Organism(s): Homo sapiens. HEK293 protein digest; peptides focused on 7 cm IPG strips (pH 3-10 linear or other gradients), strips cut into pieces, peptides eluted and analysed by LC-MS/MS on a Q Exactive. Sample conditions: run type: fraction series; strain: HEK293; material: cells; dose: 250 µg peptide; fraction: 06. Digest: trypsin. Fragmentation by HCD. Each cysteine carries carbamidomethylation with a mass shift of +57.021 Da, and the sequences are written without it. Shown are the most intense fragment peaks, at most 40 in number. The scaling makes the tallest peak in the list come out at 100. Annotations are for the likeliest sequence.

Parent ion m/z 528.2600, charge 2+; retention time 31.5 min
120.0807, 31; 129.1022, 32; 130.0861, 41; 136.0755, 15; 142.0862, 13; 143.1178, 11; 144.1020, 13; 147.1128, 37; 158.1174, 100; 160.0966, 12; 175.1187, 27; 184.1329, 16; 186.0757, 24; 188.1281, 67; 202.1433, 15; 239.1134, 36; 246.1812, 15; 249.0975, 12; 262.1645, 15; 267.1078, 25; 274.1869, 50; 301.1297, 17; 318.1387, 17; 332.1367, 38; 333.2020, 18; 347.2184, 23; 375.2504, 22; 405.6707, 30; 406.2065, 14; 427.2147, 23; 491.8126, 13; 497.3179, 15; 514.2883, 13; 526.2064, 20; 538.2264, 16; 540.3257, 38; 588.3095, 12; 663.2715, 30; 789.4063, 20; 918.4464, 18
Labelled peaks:
- y1, 147.1128
- y2, 246.1812
- y6, 789.4063
- y7, 918.4464
- b2, 267.1078
- b4, 526.2064
- b5, 663.2715
- b5²⁺, 332.1367
- b6²⁺, 405.6707
- y1-H2O, 129.1022
- y1-NH3, 130.0861
- b2-H2O, 249.0975
- a2, 239.1134
- imm(F), 120.0807
Sequences that fit:
1. HEMQHFVK: fairly confident
Theoretical neutral mass: 1054.5018 Da
Precursor error: +3.4 ppm
Protein: Gamma-tubulin complex component 6 (TUBGCP6, Q96RT7)
Species: Homo sapiens
Stretches of unproven order: M3-Q4